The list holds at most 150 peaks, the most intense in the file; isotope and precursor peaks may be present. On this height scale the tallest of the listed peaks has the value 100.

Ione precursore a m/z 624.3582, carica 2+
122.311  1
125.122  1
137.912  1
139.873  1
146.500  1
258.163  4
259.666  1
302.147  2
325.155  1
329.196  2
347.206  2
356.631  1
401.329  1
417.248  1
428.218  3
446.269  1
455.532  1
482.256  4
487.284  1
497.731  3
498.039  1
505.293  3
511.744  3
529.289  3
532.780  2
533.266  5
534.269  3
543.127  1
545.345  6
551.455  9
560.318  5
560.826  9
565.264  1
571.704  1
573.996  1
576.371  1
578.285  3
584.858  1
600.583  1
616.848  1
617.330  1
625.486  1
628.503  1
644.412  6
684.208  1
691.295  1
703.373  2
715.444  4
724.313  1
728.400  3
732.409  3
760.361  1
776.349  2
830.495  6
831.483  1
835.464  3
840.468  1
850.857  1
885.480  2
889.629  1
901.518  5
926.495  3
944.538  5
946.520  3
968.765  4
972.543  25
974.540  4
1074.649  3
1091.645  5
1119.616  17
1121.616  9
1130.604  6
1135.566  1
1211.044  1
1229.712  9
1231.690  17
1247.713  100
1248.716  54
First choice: KFAADAVKLER (firm, 99%)
Modified residues: none
Precursor mass error: -1.2 ppm
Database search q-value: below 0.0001
Ion assignments:
417.25 y3
545.35 y4
644.41 y5
715.44 y6
901.52 y8
972.54 y9
1119.62 y10
560.32 y10^2+
347.21 b3
533.27 b5
703.37 b7
831.48 b8
944.54 b9
258.16 b2-18
329.20 b3-18
1247.71 p
534.27 b5 iso1
1248.72 p iso1

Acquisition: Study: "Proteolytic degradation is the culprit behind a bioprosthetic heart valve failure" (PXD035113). Sample origin: Homo sapiens. Protein digestion was performed with trypsin. MS instrument: maXis.